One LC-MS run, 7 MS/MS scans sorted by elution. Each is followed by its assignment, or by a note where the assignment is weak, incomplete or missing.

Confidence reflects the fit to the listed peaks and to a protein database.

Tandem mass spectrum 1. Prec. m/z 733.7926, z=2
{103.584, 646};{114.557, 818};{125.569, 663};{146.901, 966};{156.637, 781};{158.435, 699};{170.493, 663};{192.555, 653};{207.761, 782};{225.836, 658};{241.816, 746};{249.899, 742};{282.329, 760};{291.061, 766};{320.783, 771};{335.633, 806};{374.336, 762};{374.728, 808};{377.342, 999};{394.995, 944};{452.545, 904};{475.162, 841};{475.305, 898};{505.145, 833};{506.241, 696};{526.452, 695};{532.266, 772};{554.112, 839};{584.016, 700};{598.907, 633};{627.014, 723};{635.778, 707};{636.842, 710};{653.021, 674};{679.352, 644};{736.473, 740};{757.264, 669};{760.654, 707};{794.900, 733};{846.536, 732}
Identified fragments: no ion series assigned
Sequences that fit: none found

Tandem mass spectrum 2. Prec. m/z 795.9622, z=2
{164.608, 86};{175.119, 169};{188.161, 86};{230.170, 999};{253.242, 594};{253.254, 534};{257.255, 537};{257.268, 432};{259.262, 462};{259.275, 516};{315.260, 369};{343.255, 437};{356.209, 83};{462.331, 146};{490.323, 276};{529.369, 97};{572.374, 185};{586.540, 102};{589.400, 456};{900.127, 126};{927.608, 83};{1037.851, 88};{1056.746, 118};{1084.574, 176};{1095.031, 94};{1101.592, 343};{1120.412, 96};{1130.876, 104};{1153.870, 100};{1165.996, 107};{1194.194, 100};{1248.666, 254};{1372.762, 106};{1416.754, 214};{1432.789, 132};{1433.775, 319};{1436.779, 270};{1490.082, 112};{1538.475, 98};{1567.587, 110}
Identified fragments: no ion series assigned
Sequences that fit: unknown

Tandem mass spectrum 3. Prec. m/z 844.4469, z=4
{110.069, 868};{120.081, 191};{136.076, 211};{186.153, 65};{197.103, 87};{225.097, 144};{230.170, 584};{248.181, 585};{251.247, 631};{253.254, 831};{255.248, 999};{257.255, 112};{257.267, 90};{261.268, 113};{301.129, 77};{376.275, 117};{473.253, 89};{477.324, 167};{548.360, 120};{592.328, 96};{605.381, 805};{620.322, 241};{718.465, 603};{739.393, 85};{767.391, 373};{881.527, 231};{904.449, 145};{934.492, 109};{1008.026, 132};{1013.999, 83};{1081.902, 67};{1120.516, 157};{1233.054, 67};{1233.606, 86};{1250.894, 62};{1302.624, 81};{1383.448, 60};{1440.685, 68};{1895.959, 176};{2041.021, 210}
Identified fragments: y1 +K(tmt) (376.275), y2 +T (477.324), y3 +A (548.360), y4 +G (605.381), y5 +L (718.465), y6 +Y (881.527), F immonium (120.081), Y immonium (136.076), whole tag (230.170)
Sequences that fit: {"(tmt)-ESGPTFVGDEWSEPK(tmt)LM(ox)EYLGATK(tmt)": "fairly confident, 90%"}
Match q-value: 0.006

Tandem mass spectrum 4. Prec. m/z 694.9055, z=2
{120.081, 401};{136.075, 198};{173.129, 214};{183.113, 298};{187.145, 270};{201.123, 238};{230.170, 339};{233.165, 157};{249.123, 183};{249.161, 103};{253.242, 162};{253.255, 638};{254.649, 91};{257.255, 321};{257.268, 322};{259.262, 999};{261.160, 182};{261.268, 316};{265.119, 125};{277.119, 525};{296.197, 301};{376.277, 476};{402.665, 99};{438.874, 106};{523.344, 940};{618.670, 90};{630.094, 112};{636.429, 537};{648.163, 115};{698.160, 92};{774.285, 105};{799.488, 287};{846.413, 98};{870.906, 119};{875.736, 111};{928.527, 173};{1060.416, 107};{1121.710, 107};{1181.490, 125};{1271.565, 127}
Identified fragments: no ion series assigned
Sequences that fit: unassigned

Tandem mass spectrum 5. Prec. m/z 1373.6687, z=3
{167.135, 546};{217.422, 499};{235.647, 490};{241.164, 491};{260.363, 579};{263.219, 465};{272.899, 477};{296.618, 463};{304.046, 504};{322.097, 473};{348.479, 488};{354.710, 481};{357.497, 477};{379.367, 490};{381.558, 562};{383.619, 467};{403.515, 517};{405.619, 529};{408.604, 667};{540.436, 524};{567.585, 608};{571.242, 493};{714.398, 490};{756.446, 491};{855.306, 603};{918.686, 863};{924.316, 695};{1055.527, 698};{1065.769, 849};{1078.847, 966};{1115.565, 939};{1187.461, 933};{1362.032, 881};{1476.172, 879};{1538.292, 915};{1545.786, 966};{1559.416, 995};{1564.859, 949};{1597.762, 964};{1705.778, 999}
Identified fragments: no ion series assigned
Sequences that fit: unknown

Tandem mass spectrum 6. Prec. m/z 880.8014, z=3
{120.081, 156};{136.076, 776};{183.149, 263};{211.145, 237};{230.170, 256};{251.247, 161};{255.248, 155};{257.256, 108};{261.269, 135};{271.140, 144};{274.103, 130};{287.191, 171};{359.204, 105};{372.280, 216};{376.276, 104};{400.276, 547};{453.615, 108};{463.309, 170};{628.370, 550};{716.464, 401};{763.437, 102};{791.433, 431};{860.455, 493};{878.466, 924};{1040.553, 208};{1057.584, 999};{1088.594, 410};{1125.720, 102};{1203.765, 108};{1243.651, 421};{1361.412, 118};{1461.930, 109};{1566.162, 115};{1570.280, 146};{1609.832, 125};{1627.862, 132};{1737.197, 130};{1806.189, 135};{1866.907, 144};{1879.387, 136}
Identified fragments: no ion series assigned
Sequences that fit: unassigned
Several fragments fit a peptide of similar m/z: (tmt)-GIPMYSPLYAASEGLLGVNIWPEDK(tmt)PSR [z=4] - y3 (359.204), b2 (400.276), b4 (628.370), y4 (716.464), b5 (791.433), b6 (878.466), y7 (1057.584)

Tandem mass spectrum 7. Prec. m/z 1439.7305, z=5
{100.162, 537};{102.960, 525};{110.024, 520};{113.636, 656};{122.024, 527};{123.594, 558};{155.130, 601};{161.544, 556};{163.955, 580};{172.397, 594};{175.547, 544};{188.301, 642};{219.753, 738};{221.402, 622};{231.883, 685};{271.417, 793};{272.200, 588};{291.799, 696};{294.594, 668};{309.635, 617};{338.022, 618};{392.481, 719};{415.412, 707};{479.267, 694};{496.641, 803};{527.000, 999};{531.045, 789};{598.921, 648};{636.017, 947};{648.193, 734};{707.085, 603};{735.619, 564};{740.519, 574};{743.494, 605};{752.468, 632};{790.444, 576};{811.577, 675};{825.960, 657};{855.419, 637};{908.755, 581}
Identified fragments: no ion series assigned
Sequences that fit: unassigned

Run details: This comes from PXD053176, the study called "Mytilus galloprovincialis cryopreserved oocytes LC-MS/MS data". This one is from Mytilus galloprovincialis. The study tests how two cryoprotectants, dimethyl sulfoxide and ethylene glycol, affect Mediterranean mussel oocytes, either alone with flash freezing or followed by monitored slow freezing, against seawater controls. Oocytes from four females were split into five treatments. The 20 samples were TMT-labelled and pooled, so each run holds a mix of conditions. Sample conditions: material: oocytes; multiplexed conditions: seawater control, DMSO 1.5 M, ethylene glycol 1.5 M, each cryoprotectant with flash freezing or monitored slow freezing; fraction: 7. Digestion: trypsin. MS instrument: LTQ Orbitrap Elite.